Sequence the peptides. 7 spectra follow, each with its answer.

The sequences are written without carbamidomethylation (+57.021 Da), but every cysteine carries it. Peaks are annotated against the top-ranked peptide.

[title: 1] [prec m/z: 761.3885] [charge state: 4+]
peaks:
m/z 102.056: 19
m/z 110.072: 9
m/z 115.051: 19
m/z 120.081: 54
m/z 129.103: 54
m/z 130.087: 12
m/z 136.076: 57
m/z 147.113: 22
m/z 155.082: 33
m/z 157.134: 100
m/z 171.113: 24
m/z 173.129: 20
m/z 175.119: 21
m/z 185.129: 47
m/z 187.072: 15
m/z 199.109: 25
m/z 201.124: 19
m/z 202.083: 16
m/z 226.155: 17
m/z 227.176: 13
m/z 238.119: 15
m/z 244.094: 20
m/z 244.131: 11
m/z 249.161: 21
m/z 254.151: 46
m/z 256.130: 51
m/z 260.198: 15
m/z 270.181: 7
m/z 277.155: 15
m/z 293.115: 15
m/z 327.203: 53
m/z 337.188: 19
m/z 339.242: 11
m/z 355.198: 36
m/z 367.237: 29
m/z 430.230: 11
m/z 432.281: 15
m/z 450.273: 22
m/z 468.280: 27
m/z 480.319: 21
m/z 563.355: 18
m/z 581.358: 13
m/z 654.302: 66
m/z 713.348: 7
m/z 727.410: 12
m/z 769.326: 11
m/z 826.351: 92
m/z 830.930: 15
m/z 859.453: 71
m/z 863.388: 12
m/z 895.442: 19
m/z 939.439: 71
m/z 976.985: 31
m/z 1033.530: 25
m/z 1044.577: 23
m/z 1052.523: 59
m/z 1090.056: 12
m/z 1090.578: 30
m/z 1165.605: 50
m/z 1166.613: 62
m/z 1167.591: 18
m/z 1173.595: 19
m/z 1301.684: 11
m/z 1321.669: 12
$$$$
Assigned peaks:
147.113,y1
260.198,y2
432.281,y4
859.453,y8
430.230,y8 2+
1044.577,y10
1173.595,y11
1301.684,y12
830.930,y15 2+
895.442,y16 2+
976.985,y17 2+
1033.530,y18 2+
1090.056,y19 2+
185.129,b2
863.388,b9
129.103,y1-H2O
130.087,y1-NH3
157.134,a2
244.094,internal GGE
102.056,imm E
120.081,imm F
136.076,imm Y
First choice: LAGGESSNFLLYEMLDKEGKPSNETALK with an M+1 precursor
Chance of being right: 90%
Formula: C133H213N33O46S
Calculated monoisotopic mass: 3040.5063 Da
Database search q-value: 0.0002

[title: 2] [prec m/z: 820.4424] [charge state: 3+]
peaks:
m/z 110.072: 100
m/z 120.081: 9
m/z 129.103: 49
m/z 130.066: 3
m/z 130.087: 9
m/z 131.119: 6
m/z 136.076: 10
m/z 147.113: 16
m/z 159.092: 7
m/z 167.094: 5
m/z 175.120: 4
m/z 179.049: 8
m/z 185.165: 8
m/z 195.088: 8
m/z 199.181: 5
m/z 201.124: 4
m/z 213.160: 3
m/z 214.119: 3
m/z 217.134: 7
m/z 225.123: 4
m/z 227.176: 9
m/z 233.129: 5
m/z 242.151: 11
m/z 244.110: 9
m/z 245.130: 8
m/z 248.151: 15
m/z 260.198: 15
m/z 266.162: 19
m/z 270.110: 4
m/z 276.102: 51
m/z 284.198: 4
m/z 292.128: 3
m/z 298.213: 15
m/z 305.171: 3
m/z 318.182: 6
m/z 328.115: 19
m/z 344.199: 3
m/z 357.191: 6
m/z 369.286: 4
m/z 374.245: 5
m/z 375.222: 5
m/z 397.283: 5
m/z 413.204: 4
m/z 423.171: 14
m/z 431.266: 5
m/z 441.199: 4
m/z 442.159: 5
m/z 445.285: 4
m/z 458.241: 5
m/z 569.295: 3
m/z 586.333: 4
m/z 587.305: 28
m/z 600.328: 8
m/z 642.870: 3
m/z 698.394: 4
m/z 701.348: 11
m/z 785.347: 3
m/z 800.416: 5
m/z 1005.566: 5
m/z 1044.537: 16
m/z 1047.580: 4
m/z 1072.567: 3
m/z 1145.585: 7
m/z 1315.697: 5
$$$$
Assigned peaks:
147.113,y1
260.198,y2
375.222,y3
587.305,y5
701.348,y6
800.416,y7
1044.537,y9
1145.585,y10
1315.697,y12
266.162,b2
1005.566,b9
600.328,b11 2+
129.103,y1-H2O
130.087,y1-NH3
569.295,y5-H2O
248.151,b2-H2O
305.171,b3-H2O
698.394,b13-H2O 2+
167.094,internal GH-CO
185.165,internal IV-CO
195.088,internal GH
213.160,internal IV
214.119,internal VN
217.134,internal PF-CO
244.110,internal GW
245.130,internal PF
328.115,internal PDD
344.199,internal PFV
357.191,internal GWI
441.199,internal PDDL
442.159,internal NPDD
458.241,internal PFVN
110.072,imm H
120.081,imm F
159.092,imm W
First choice: HKGWIVNLGHGITPFVNPDDLK with an M+2 precursor
Chance of being right: 99%
Formula: C114H173N31O30
Calculated monoisotopic mass: 2456.2965 Da
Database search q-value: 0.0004

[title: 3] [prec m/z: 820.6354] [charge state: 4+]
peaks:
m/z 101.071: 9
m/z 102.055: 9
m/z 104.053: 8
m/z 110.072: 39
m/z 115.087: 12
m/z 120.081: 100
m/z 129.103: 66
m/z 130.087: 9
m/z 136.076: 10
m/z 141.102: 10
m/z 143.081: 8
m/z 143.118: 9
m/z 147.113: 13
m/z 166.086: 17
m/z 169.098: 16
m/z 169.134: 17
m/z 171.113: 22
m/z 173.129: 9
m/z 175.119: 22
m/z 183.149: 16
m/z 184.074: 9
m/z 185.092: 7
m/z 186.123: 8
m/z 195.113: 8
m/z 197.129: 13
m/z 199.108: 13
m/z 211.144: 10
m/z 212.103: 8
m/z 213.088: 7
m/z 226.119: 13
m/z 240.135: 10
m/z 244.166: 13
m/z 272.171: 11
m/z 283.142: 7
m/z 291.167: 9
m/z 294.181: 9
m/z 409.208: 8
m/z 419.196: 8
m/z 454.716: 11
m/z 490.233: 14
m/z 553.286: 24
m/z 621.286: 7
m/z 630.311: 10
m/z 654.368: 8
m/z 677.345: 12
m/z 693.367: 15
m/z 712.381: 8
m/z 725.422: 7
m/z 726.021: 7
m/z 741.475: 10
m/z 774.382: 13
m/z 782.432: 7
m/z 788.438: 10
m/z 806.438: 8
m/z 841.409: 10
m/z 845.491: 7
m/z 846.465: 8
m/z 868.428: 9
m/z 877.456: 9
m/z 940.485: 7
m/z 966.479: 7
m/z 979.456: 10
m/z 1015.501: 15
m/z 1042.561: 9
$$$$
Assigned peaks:
175.119,y1
553.286,y5
199.108,b2
419.196,b8 2+
454.716,b9 2+
979.456,b10
490.233,b10 2+
877.456,y9-H3PO4
774.382,y15-H3PO4 2+
868.428,y17-H3PO4 2+
966.479,y19-H3PO4 2+
171.113,a2
294.181,internal PPV
101.071,imm Q
104.053,imm M
110.072,imm H
120.081,imm F
First choice: TPSQTQHGAAATPPVSTPFSMAHAALS(+79.97)PHGSR with an M+2 precursor
Chance of being right: 90%
Formula: C137H214N43O47PS
Calculated monoisotopic mass: 3276.5136 Da
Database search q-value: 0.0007

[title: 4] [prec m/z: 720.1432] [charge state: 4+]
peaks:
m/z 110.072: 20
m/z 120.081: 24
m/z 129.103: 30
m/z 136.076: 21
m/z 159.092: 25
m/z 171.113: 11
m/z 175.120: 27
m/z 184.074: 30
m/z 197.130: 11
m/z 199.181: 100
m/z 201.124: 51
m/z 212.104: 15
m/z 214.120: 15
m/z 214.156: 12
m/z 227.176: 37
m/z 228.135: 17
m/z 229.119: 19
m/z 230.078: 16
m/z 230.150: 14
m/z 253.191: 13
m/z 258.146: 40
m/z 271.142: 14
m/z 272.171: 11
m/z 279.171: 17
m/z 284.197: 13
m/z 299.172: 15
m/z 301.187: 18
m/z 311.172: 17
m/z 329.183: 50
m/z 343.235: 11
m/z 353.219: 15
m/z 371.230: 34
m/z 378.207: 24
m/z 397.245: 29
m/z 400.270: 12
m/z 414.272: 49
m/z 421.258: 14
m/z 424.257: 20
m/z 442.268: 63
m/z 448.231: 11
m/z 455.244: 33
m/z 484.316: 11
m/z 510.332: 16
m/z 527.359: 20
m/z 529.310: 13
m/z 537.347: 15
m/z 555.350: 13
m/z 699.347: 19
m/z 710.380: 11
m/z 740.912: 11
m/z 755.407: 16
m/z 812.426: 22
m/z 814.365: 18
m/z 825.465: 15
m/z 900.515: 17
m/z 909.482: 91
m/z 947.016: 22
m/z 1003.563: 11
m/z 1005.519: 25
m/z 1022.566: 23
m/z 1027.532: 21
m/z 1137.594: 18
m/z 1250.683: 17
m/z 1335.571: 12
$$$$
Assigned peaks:
175.120,y1
272.171,y2
400.270,y3
529.310,y4
755.407,y6
378.207,y6 2+
812.426,y7
909.482,y8
455.244,y8 2+
1022.566,y9
1137.594,y10
1250.683,y11
825.465,y15 2+
947.016,y17 2+
1003.563,y18 2+
227.176,b2
199.181,a2
214.120,internal AAA
343.235,internal ITK
159.092,imm W
First choice: LINDTTAAALGWGITKLDLPGPEEKPR with an M+1 precursor
Chance of being right: 90%
Alternatives: LIN(+0.98)DTTAAALGWGITKLDLPGPEEKPR [5%]
The extra dalton could be deamidation or an isotope peak.
Formula: C129H210N34O40
Calculated monoisotopic mass: 2875.5444 Da
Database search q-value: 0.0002

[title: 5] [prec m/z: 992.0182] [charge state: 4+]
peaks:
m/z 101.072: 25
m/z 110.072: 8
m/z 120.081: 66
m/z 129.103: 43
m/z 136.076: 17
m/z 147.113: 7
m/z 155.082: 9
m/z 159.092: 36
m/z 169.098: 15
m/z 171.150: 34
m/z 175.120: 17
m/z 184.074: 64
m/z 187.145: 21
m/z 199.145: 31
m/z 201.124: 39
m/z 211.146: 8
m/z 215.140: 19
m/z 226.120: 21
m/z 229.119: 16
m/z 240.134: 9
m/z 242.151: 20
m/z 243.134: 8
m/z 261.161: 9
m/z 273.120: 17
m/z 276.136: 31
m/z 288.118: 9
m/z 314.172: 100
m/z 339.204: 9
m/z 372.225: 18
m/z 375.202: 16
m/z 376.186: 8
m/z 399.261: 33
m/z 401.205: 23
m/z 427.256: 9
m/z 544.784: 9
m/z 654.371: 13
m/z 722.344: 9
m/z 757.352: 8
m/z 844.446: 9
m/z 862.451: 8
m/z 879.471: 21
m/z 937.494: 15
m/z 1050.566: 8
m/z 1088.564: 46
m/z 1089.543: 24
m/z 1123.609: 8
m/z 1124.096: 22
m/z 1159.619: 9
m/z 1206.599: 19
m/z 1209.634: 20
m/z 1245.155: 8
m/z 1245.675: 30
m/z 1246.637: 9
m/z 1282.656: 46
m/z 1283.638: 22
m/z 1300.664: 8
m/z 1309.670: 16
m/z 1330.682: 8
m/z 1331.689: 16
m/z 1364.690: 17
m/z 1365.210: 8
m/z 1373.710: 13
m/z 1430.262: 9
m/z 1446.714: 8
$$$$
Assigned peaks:
175.120,y1
654.371,y5
1088.564,y9
544.784,y9 2+
1331.689,y11
1446.714,y12
844.446,y14 2+
937.494,y16 2+
1050.566,y18 2+
1124.096,y19 2+
1159.619,y20 2+
1245.675,y22 2+
1373.710,y24 2+
1430.262,y25 2+
199.145,b2
314.172,b3
427.256,b4
1365.210,y24-NH3 2+
171.150,a2
399.261,a4
201.124,internal DI-CO
229.119,internal DI
242.151,internal IQ
261.161,internal IF
273.120,internal SQG
276.136,internal FQ
376.186,internal DIF
101.072,imm Q
110.072,imm H
120.081,imm F
First choice: VVDIFQSQGMIQQATAFLLDALKDN(+0.98)KPEHAHLQTR with an M+1 precursor
Chance of being right: 90%
Formula: C175H279N49O54S
Calculated monoisotopic mass: 3963.0313 Da

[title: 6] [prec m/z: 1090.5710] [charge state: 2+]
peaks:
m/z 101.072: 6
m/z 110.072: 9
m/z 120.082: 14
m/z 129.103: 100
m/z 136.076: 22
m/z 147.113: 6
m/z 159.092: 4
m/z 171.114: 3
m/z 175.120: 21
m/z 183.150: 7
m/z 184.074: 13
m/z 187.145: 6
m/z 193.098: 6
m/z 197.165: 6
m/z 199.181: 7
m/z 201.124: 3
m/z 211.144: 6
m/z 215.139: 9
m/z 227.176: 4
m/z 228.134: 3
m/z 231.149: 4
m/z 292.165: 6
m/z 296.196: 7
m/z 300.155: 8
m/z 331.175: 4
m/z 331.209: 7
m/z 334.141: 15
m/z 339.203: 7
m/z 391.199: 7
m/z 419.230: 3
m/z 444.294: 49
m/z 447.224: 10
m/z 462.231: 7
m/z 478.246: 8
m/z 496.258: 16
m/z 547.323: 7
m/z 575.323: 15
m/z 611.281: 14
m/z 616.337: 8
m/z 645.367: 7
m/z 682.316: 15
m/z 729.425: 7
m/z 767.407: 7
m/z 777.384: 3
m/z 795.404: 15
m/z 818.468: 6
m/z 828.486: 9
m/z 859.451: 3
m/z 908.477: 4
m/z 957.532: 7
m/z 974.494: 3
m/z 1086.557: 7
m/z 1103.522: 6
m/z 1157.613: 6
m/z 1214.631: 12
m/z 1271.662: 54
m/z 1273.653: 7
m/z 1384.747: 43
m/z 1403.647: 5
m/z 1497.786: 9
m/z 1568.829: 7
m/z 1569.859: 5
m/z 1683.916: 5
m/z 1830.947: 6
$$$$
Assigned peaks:
175.120,y1
331.209,y3
444.294,y4
616.337,y6
729.425,y7
828.486,y8
957.532,y9
1157.613,y11
1214.631,y12
1271.662,y13
1384.747,y14
1683.916,y17
1830.947,y18
496.258,b4
611.281,b5
682.316,b6
795.404,b7
908.477,b8
331.175,b3-H2O
478.246,b4-H2O
777.384,b7-H2O
193.098,a2
767.407,a7
171.114,internal LG
199.181,internal IL-CO
227.176,internal IL
228.134,internal LGG
292.165,internal YK
300.155,internal DAI
334.141,internal FDA
391.199,internal KFD
447.224,internal FDAI
462.231,internal KFDA
120.082,imm F
136.076,imm Y
First choice: GYKFDAILGGAEEVLGDLGVR with an M+1 precursor
Chance of being right: 99%
Formula: C98H155N25O31
Calculated monoisotopic mass: 2178.1321 Da
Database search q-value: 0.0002

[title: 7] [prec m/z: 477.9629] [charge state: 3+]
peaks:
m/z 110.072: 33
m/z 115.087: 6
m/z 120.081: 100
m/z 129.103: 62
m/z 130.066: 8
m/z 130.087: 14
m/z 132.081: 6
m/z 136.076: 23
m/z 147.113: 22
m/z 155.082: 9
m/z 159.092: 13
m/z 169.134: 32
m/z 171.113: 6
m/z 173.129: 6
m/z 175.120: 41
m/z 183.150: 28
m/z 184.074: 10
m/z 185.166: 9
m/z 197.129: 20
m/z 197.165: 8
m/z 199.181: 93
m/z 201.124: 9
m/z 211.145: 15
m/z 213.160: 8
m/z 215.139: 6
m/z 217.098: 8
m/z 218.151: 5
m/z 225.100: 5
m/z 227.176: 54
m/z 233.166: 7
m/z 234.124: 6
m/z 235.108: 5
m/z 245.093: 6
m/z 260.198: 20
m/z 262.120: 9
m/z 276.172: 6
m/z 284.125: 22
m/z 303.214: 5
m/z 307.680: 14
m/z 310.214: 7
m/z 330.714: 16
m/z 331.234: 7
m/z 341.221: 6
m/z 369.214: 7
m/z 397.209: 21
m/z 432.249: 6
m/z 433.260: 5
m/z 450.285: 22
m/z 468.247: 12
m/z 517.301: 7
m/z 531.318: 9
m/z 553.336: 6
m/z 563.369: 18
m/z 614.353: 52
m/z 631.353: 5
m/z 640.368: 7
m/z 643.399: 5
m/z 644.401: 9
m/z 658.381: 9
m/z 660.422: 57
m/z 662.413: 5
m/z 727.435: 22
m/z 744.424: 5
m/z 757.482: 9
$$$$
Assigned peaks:
175.120,y1
303.214,y2
450.285,y3
563.369,y4
660.422,y5
330.714,y5 2+
658.381,b6
433.260,y3-NH3
643.399,y5-NH3
169.134,b3-H2O 2+
553.336,b5-H2O
640.368,b6-H2O
120.081,imm F
644.401,y5-NH3 isotope
First choice: KLLDTSLPLFKR with an M+1 precursor
Chance of being right: 99%
Formula: C67H115N17O17
Calculated monoisotopic mass: 1429.8657 Da
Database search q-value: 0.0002

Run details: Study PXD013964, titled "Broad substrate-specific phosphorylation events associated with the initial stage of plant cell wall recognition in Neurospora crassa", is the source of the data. Sample: Neurospora crassa. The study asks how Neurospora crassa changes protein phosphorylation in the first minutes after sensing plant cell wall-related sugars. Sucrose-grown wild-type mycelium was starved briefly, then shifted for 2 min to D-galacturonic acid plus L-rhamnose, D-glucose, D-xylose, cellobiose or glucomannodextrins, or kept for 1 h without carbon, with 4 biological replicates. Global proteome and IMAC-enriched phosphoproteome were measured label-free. The protease used was trypsin. Spectrometer: Q Exactive.